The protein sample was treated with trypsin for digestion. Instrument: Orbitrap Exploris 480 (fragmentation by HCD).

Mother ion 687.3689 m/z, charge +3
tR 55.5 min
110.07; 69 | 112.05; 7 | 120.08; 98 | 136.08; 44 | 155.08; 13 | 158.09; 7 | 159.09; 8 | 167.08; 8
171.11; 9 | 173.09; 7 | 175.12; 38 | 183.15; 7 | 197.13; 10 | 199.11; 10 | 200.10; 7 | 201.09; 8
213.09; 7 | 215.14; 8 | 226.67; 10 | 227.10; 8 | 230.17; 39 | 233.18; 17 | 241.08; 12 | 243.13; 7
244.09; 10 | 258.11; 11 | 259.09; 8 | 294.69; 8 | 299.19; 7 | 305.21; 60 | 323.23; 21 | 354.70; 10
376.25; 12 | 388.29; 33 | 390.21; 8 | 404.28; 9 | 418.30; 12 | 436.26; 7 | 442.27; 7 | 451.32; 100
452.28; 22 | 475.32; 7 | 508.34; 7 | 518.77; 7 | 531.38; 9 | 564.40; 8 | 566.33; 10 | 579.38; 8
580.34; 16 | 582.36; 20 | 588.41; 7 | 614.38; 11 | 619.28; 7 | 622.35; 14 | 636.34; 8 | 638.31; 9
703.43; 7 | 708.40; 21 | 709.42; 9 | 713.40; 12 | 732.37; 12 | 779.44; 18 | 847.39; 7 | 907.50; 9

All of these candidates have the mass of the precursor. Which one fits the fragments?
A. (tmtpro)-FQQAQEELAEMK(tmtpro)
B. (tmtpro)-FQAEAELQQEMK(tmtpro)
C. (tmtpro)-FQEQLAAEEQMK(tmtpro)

Chosen: A ((tmtpro)-FQQAQEELAEMK(tmtpro)). Ion types: b and y; matched: 7 for A, 4 for B and 4 for C.

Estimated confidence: confident, 99%
Ion assignments: imm F (120.08); whole tag (305.21); y1+ (451.32); b1+ (452.28); b2+ (580.34); y2+ (582.36); b3+ (708.40); y10-NH3++ (732.37); b4+ (779.44); b5+ (907.50)